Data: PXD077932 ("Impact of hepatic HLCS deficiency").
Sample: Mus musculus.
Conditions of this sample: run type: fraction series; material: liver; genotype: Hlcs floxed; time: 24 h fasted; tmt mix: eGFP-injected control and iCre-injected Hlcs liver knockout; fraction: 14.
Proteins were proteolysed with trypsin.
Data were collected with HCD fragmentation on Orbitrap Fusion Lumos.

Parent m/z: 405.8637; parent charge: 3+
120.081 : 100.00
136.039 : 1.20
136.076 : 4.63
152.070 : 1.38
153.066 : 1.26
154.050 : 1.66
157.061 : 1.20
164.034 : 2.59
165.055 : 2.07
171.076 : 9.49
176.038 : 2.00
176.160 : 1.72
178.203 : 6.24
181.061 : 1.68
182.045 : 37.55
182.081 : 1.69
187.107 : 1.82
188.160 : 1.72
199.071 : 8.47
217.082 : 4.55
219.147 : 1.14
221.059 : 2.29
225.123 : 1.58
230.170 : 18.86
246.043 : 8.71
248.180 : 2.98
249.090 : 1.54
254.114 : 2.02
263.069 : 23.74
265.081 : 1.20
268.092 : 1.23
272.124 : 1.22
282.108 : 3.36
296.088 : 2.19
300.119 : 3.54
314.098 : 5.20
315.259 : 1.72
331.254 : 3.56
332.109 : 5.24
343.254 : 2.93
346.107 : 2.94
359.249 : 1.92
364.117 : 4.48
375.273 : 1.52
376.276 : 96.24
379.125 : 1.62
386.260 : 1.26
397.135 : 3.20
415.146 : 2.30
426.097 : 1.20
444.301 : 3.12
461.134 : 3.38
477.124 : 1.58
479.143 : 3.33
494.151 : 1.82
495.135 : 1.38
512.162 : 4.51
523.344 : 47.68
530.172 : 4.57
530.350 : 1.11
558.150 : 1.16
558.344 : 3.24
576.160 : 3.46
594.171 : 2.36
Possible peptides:
* DM[+15.9949]TDDVFK[+229.1629], probability 99%
Molecular formula: C49[13C]4H83N10[15N]O19S | Monoisotopic mass: 1214.5692 Da | Precursor mass error: +0.1 ppm | Matched intensity: 71% | Bond coverage: 6 of 7 | Protein match: Formimidoyltransferase-cyclodeaminase (Ftcd, Q91XD4) | Location: 504-511 | Taxon: Mus musculus | Observed mass: 1214.569 Da | Order not fixed by the main ion series: D1-M2
Labelled peaks:
120.081 : 100.00 imm(F)
136.039 : 1.20 ?
136.076 : 4.63 ?
152.070 : 1.38 ?
153.066 : 1.26 ?
154.050 : 1.66 ?
157.061 : 1.20 ?
164.034 : 2.59 ?
165.055 : 2.07 ?
171.076 : 9.49 ?
176.038 : 2.00 ?
176.160 : 1.72 ?
178.203 : 6.24 ?
181.061 : 1.68 ?
182.045 : 37.55 ?
182.081 : 1.69 ?
187.107 : 1.82 ?
188.160 : 1.72 ?
199.071 : 8.47 b2-CH4SO
217.082 : 4.55 internal TD
219.147 : 1.14 ?
221.059 : 2.29 ?
225.123 : 1.58 ?
230.170 : 18.86 tag ion
246.043 : 8.71 ?
248.180 : 2.98 ?
249.090 : 1.54 internal M[+15.9949]T
254.114 : 2.02 ?
263.069 : 23.74 b2
265.081 : 1.20 ?
268.092 : 1.23 ?
272.124 : 1.22 ?
282.108 : 3.36 ?
296.088 : 2.19 ?
300.119 : 3.54 b3-CH4SO
314.098 : 5.20 internal TDD-H2O
315.259 : 1.72 ?
331.254 : 3.56 ?
332.109 : 5.24 internal TDD
343.254 : 2.93 ?
346.107 : 2.94 b3-H2O
359.249 : 1.92 y1-NH3
364.117 : 4.48 b3
375.273 : 1.52 ?
376.276 : 96.24 y1
379.125 : 1.62 ?
386.260 : 1.26 ?
397.135 : 3.20 ?
415.146 : 2.30 b4-CH4SO
426.097 : 1.20 ?
444.301 : 3.12 ?
461.134 : 3.38 b4-H2O
477.124 : 1.58 ?
479.143 : 3.33 b4
494.151 : 1.82 ?
495.135 : 1.38 ?
512.162 : 4.51 ?
523.344 : 47.68 y2
530.172 : 4.57 b5-CH4SO
530.350 : 1.11 ?
558.150 : 1.16 ?
558.344 : 3.24 ?
576.160 : 3.46 b5-H2O
594.171 : 2.36 b5